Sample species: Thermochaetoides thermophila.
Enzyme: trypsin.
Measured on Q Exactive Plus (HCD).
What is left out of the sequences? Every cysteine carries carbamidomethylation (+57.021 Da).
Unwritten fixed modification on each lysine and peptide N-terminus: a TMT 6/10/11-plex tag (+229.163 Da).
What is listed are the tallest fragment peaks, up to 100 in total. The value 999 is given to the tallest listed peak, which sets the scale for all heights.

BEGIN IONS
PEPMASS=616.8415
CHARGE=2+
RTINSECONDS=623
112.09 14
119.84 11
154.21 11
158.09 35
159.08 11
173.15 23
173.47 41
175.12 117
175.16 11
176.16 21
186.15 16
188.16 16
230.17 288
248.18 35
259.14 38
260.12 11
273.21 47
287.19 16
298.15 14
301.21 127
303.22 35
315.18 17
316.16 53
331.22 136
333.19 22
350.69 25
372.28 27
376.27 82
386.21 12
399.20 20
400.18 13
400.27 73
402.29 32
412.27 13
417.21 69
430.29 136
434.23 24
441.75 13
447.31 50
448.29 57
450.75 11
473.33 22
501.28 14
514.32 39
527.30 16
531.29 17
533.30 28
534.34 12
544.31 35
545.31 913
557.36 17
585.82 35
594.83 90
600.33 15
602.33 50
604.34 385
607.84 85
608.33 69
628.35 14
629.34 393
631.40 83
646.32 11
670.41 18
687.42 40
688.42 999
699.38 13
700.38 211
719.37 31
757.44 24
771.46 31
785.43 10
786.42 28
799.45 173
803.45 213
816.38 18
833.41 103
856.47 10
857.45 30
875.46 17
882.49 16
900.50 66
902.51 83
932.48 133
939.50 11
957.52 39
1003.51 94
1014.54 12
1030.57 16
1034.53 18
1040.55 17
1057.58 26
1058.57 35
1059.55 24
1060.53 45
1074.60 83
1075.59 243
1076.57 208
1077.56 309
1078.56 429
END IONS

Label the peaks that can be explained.
y1	175.12
y3	333.19
y4	434.23
y5	533.30
y6	604.34
y7	719.37
y8	833.41
y8^2+	417.21
y9	932.48
b1	301.21
b2	400.27
b3	514.32
b4	629.34
b5	700.38
b6	799.45
b7	900.50
b8	957.52
b9	1058.57
y1-NH3	158.09
y2-NH3	259.14
y3-H2O	315.18
y3-NH3	316.16
y8-NH3	816.38
b7-H2O	882.49
b8-H2O	939.50
b9-H2O	1040.55
a1	273.21
a2	372.28
a6	771.46
a9	1030.57
parent-H2O^2+	607.84
parent-NH3^2+	608.33
internal TGT	260.12
internal VNDA	400.18
immonium R-NH3	112.09
whole tag	230.17

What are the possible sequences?
AVNDAVTGTR
How sure: 99%
Also possible: -
Probably mixed in: TVDGPSAK [z=2] - y1 376.27, b2 430.29, y2 447.31, y3 534.34, b3 545.31, b4 602.33, y4 631.40, y5 688.42, b6 786.42, y6 803.45, b7 857.45, y7 902.51